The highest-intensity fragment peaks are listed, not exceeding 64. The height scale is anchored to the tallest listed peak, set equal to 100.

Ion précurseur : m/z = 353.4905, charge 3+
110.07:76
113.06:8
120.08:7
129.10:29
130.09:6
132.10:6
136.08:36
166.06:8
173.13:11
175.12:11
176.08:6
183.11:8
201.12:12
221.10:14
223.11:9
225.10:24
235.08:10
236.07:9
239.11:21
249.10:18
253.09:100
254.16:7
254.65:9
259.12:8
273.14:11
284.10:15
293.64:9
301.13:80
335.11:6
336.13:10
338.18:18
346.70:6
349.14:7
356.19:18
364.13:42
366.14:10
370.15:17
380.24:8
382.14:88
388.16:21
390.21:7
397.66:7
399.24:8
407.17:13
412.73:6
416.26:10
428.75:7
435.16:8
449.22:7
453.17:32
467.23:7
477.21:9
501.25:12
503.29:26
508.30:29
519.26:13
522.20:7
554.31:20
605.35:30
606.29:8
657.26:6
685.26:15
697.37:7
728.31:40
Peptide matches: {"DHEASYHSL": "near certain, 99%"}
Elemental formula: C45H63N13O17 | Share of listed intensity explained: 57% | Bonds covered: 6 of 8 | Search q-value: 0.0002 | Source protein: TOX high mobility group box family member 2 (TOX2, Q96NM4)
Interpreted peaks: imm. H 110.07, y1 132.10, imm. Y 136.08, y2-18 201.12, a2 225.10, b2-18 235.08, b2 253.09, internal YH-28 273.14, internal YH 301.13, y3-18 338.18, y3 356.19, b3-18 364.13, internal SYH-18 370.15, b3 382.14, internal SYH 388.16, b4-18 435.16, b4 453.17, y4-18 501.25, y4 519.26, b5-18 522.20, y5 606.29, b6-18 685.26

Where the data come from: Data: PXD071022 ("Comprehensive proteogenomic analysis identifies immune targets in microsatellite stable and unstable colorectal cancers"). Sample organism: Homo sapiens. Sample conditions: material: primary tumor tissue (colon); clinical group: colorectal adenocarcinoma; extract: HLA class I peptides (W6/32 immunoprecipitation). The samples were not digested with a protease. The peptides were measured on Orbitrap Ascend.